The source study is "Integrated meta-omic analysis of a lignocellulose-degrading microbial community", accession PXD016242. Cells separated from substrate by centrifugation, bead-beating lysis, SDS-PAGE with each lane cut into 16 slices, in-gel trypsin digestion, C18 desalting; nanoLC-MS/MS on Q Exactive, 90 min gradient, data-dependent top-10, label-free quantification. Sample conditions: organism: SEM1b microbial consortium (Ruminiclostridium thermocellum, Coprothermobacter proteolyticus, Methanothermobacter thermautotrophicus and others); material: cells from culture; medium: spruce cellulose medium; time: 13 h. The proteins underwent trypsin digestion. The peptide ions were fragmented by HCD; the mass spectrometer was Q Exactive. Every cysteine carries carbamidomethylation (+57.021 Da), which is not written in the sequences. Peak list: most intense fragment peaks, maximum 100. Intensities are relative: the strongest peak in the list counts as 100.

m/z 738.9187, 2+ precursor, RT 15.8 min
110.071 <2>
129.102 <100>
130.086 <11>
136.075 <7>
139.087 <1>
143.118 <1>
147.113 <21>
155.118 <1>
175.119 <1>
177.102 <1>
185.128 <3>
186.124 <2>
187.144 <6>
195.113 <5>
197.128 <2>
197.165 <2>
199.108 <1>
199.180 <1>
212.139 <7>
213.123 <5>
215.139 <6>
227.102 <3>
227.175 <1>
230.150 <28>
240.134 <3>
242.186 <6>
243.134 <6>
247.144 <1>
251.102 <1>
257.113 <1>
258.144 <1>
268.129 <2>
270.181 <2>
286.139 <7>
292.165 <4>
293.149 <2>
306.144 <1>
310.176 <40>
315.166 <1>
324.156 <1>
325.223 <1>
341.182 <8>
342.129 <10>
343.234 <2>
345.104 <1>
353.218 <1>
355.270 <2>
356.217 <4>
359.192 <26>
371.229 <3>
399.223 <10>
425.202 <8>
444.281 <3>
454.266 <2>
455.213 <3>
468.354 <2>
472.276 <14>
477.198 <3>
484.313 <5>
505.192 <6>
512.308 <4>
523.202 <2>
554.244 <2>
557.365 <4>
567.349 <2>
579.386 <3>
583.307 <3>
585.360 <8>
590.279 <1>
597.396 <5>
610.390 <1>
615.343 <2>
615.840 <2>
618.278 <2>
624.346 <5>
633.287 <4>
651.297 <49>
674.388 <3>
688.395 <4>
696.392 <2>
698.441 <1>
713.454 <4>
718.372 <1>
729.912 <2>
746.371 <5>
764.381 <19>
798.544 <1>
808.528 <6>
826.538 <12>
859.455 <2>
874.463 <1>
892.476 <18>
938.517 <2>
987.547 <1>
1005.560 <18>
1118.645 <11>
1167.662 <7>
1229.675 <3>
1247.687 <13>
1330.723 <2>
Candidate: TKEILKLPEDYK (almost certain, 99%)
Modified residues: none
Chemical formula: C68H113N15O21
Calculated monoisotopic mass: 1475.8235 Da
Bonds covered: 11 of 11
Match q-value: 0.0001
Organism: Acetivibrio thermocellus
Observed mass: 1475.823 Da
Stretches of unproven order: none
Fragment matches: y1-18 = 129.102; y1-17 = 130.086; Y immonium = 136.075; y1 = 147.113; internal PE-28 = 199.108; internal IL-28 = 199.180; b2-18 = 212.139; b2-17 = 213.123; internal EI-28 = 215.139; internal PE = 227.102; internal IL = 227.175; b2 = 230.150; internal KE-18 = 240.134; internal LK = 242.186; internal EI = 243.134; internal KE = 258.144; y2-18 = 292.165; y2-17 = 293.149; y2 = 310.176; b3-18 = 341.182; internal PED = 342.129; internal KEI-18 = 353.218; internal ILK = 355.270; internal EIL = 356.217; b3 = 359.192; internal KEI = 371.229; y3 = 425.202; a4 = 444.281; b4-18 = 454.266; internal LPED = 455.213; internal ILKL = 468.354; b4 = 472.276; internal KEIL = 484.313; internal PEDY = 505.192; y4 = 554.244; a5 = 557.365; b5-18 = 567.349; b5 = 585.360; y10-18(2+) = 615.343; y10-18(2+) M+1 = 615.840; y10(2+) = 624.346; y5-18 = 633.287; y5 = 651.297; y11(2+) = 688.395; b6 = 713.454; prec-18(2+) = 729.912; y6-18 = 746.371; y6 = 764.381; a7 = 798.544; b7-18 = 808.528; b7 = 826.538; y7-18 = 874.463; y7 = 892.476; y8-18 = 987.547; y8 = 1005.560; y9 = 1118.645; b10 = 1167.662; y10-18 = 1229.675; y10 = 1247.687; b11 = 1330.723